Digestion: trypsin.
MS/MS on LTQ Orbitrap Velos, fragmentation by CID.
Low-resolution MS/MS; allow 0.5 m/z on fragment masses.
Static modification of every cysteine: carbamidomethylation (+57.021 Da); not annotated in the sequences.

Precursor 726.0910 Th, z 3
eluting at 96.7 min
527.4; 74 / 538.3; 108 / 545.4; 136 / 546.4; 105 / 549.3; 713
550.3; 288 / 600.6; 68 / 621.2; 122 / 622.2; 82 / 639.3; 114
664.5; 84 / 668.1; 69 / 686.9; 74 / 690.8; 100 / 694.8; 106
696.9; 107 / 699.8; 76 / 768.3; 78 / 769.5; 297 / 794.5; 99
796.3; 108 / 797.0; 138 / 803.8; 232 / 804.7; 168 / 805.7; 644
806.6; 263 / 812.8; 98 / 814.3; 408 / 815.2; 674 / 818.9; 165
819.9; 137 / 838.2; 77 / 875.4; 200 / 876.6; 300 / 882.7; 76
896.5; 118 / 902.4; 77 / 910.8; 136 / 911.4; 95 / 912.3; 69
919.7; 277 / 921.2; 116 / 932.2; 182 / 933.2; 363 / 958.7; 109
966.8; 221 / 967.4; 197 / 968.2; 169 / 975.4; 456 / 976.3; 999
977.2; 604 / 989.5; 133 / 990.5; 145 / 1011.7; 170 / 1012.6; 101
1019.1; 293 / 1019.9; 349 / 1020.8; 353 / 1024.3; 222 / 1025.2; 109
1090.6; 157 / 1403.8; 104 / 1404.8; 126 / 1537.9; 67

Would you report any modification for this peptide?
Yes, it has a heavy SILAC label on R14 and a heavy SILAC label on K20.

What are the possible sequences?
HSSLITPLQAVAQR(+10.01)DPIIAK(+8.01) [0.99]

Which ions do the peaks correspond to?
976.3: b18 2+
549.3: y5
805.7: b15-H2O 2+
814.3: b15 2+
933.2: y17 2+
1019.9: y19 2+
876.6: y16 2+
769.5: y14 2+
550.3: y5 13C
919.7: b17 2+
639.3: b6
958.7: y8
538.3: b5
664.5: y6 or y12 2+
600.6: y11 2+
1537.9: y14

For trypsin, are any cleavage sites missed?
None were missed.